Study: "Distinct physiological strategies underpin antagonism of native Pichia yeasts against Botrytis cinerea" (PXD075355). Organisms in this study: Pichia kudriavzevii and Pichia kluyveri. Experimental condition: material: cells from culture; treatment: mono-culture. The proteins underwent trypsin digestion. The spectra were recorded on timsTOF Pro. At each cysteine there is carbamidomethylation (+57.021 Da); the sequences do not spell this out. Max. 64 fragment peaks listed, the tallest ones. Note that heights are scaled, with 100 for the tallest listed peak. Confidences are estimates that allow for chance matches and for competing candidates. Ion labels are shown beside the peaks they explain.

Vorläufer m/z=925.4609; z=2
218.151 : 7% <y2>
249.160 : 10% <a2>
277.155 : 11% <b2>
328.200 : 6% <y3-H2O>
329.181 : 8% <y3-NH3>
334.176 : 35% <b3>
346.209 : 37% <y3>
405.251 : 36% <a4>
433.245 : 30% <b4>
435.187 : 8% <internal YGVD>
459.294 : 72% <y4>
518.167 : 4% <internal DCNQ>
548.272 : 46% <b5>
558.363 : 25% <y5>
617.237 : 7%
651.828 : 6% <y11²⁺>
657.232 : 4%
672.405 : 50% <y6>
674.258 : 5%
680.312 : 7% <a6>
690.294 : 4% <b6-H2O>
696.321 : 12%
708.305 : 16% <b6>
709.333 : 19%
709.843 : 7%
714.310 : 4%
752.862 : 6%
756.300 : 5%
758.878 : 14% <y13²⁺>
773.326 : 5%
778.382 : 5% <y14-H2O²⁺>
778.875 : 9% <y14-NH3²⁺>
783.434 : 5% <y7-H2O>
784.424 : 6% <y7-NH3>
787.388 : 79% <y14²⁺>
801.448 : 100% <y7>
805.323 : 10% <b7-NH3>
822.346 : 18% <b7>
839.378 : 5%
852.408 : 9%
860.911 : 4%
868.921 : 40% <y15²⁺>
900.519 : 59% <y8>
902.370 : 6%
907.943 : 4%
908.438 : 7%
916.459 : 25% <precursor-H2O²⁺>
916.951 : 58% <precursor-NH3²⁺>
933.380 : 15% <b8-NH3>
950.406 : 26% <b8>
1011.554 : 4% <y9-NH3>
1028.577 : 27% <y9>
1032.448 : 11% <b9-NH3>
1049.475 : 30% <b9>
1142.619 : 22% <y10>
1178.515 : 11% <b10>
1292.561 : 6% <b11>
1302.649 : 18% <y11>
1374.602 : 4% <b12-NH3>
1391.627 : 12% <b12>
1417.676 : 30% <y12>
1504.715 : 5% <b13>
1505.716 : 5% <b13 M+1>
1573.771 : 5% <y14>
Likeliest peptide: LYGVDCNQVENVLQAK (99%)
Mods: only the fixed ones
Theoretical neutral mass: 1848.9040 Da
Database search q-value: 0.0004